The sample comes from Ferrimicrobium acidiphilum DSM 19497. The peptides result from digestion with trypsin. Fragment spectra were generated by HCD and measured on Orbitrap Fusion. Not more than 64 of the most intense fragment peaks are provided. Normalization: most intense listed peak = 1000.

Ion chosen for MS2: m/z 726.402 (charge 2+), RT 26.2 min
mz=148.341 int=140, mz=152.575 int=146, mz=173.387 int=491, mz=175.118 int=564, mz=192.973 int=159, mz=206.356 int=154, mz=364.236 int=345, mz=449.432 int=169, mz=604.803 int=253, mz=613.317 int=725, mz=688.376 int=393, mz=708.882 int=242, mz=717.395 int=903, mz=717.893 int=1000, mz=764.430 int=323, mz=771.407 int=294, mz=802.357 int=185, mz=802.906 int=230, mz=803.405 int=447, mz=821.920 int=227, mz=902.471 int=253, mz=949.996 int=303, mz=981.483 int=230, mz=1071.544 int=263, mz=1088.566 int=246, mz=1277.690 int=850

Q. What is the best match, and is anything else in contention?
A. LLHSVVDELRDR - 99%

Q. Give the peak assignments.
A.
175.118: y1
364.236: b3
604.803: y10-NH3 2+
613.317: y10 2+
688.376: y5
717.395: p-H2O 2+
717.893: p-NH3 2+
764.430: b7
803.405: y6
902.471: y7
1071.544: y9-NH3
1088.566: y9
1277.690: b11

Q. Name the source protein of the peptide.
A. Ribosomal silencing factor RsfS (rsfS, A0A0D8FYF7), residues 76 to 87.